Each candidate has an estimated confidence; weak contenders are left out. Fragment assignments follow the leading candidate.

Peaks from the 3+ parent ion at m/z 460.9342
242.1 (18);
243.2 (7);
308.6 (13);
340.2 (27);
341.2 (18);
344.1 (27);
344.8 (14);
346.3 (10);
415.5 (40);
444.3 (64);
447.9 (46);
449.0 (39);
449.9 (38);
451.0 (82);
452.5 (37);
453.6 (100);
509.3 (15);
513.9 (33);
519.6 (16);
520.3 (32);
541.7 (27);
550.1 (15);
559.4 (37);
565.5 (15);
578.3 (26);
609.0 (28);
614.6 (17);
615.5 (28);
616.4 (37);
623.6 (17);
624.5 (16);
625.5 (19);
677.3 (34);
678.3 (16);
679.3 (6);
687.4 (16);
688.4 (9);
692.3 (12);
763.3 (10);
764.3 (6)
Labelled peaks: 453.6 [y4] | 444.3 [y8^2] | 559.4 [y10^2] | 616.4 [y5] | 340.2 [y3] | 625.5 [y11^2] | 687.4 [y6] | 688.4 [y6 13C]
Possible peptides: {"MK[Label:2H(4)]ETAEAYLGK[Label:2H(4)]K[Label:2H(4)]": 0.99}
Modifications: a SILAC label on K2, a SILAC label on K11 and a SILAC label on K12
Molecular formula: C60H89[2H]12N15O19S
Precursor mass error: -4.7 ppm
Matched intensity: 29%
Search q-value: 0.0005
From protein: Endoplasmic reticulum chaperone BiP (HSPA5, P11021)
Residues: 153-164
Species: Homo sapiens
Order not fixed by the main ion series: E3-T4, A5-E6, G10-K12

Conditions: The sample was sourced from Homo sapiens. The protease here was trypsin. Instrument of acquisition: LTQ Orbitrap Velos. Expect fragment mass errors of up to 0.5 m/z.